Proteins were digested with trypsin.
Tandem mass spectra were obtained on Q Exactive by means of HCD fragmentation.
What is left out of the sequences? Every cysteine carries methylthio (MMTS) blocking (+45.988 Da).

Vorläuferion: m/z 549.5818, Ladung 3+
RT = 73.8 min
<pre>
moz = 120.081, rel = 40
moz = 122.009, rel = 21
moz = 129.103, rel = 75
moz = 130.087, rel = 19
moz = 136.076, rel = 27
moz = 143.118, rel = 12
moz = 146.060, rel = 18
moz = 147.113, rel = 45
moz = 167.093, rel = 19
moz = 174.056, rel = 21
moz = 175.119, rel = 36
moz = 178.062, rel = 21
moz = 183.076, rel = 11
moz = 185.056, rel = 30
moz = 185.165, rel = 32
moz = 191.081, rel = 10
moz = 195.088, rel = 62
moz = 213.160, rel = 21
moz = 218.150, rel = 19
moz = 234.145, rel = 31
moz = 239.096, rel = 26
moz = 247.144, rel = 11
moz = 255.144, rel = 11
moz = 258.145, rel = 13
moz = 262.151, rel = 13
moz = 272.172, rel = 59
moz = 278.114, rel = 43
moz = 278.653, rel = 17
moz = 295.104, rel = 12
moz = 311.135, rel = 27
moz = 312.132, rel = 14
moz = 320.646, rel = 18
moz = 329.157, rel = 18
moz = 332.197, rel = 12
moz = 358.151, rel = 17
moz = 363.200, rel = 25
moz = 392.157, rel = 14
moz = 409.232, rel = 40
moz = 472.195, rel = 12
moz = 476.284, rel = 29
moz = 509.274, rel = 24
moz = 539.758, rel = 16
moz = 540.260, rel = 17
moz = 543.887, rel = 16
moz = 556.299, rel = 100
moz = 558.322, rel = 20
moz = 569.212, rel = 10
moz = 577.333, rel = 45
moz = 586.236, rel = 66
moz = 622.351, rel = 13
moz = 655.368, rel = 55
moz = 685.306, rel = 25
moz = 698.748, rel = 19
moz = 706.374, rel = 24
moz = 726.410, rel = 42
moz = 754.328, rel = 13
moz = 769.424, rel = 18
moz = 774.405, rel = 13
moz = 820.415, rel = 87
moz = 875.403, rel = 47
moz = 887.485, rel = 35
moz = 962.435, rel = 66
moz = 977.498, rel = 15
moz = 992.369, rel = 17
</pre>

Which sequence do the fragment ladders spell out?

In neutral form, the 3+ precursor at m/z 549.5818 has a mass of 1645.724 Da.

y ions in order from the C-terminus, measured from water plus a proton (19.018):
y1 175.119: +156.101 = R
y2 272.172: +97.053 = P
y3 409.232: +137.060 = H
y4 556.299: +147.067 = F
y5 655.368: +99.069 = V
y6 726.410: +71.042 = A
y7 875.403: +148.993 = C(+45.99)
y8 962.435: +87.032 = S
From the end of the y ladder to the whole peptide (MH+): 684.30 = a gap that this step does not resolve

b-ion series, N-terminus onward, starting at 1.007 (a proton):
b2 195.088: +194.081 = a gap consistent with G + H
b3 358.151: +163.063 = Y
b4 472.195: +114.044 = N
b5 586.236: +114.041 = N
b6 685.306: +99.070 = V
b(n) 992.369: +307.063 = a gap that this step does not resolve

Partial sequence: <gap 194.081>YNNVSCAVFHPR.

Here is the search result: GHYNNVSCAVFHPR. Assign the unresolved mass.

GH accounts for the 194.081 gap (calc. 194.080).
The peptide's calculated mass is 1645.724 Da.

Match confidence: confident
What each peak is: [(175.119, "y1"), (272.172, "y2"), (409.232, "y3"), (556.299, "y4"), (278.653, "y4++"), (655.368, "y5"), (726.410, "y6"), (875.403, "y7"), (962.435, "y8"), (195.088, "b2"), (358.151, "b3"), (472.195, "b4"), (586.236, "b5"), (685.306, "b6"), (992.369, "b9"), (255.144, "y2-NH3"), (569.212, "b5-NH3"), (754.328, "b7-H2O"), (167.093, "a2"), (247.144, "int VF"), (278.114, "int YN"), (392.157, "int YNN"), (120.081, "imm. F"), (136.076, "imm. Y")]